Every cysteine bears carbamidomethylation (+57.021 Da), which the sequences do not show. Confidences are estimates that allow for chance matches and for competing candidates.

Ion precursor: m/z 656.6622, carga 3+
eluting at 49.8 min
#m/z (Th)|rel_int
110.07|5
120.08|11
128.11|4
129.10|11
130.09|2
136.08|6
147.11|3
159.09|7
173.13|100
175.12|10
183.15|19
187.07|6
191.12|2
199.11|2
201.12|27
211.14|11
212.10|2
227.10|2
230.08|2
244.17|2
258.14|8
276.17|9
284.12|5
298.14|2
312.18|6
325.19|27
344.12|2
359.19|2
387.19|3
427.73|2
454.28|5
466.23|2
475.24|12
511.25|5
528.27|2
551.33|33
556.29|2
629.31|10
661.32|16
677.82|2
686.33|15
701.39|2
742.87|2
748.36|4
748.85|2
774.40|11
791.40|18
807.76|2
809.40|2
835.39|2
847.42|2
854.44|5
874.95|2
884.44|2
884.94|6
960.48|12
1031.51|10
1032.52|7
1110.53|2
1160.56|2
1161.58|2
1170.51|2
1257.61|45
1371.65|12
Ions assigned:
mz,ion
175.12,y1
312.18,y2
475.24,y3
661.32,y4
774.40,y5
960.48,y6
1031.51,y7
1160.56,y8
1257.61,y9
629.31,y9^2
1371.65,y10
686.33,y10^2
742.87,y11^2
791.40,y12^2
201.12,b2
258.14,b3
387.19,b4
677.82,y10-NH3^2
466.23,b5-H2O
173.13,a2
359.19,a4
183.15,int. PI-CO
187.07,int. GE
199.11,int. EP-CO
211.14,int. PI
212.10,int. NP
227.10,int. EP
284.12,int. GEP
298.14,int. PEA
325.19,int. PIN
110.07,imm(H)
136.08,imm(Y)
159.09,imm(W)
Hits:
1) TVGEPINPEAWLWYHR [99%]
Calculated mass: 1966.9690 Da
Mass error: -2.1 ppm
Matched intensity: 75%
Bond coverage: 14 of 15
From protein: Acetyl-coenzyme A synthetase, cytoplasmic (ACSS2, Q9NR19)
Protein positions: 437-452
Taxon: Homo sapiens
Order taken from the database: T1-V2

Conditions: Biological source: Homo sapiens. Precursors were fragmented using HCD.